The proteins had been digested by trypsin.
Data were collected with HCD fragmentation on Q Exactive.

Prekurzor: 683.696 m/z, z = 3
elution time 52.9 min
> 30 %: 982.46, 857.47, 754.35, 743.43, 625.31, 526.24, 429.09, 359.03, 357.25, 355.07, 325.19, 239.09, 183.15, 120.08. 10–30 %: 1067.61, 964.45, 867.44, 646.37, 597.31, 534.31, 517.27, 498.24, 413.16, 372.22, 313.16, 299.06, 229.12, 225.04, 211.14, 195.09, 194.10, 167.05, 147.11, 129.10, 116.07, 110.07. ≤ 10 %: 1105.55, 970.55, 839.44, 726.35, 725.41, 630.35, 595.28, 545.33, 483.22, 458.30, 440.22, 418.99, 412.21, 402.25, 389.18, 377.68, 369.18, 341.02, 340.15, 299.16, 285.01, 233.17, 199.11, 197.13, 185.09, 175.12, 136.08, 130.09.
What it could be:
1. HGW[+31.9898]IVEIDPLNPTSTPIK, probability 90%
Formula: C93H145N23O29
Share of listed intensity explained: 62%
Cleavages seen: 15 of 17
Residues whose order the peaks leave open: H1-G2, P16-I17
Fragment matches: {"y7+": 743.43, "b8+": 982.46, "b6+": 754.35, "b5+": 625.31, "b4+": 526.24, "y8+": 857.47, "internal-PL-CO": 183.15, "y3+": 357.25, "internal-PLN": 325.19, "internal-PL": 211.14, "y10+": 1067.61, "internal-VE": 229.12, "b3+": 413.16, "y1+": 147.11, "b7+": 867.44, "a4+": 498.24, "y7++": 372.22, "b8-H2O+": 964.45, "a5+": 597.31, "H immonium": 110.07, "y6+": 646.37, "b5++": 313.16, "y1-H2O+": 129.10, "b2+": 195.09, "y10++": 534.31, "y5+": 545.33, "y4+": 458.30, "a7+": 839.44, "y1-NH3+": 130.09, "y9+": 970.55, "y7-H2O+": 725.41, "b6++": 377.68, "internal-DPLN": 440.22, "a6+": 726.35, "internal-GW[+31.9898]I": 389.18, "internal-PT": 199.11}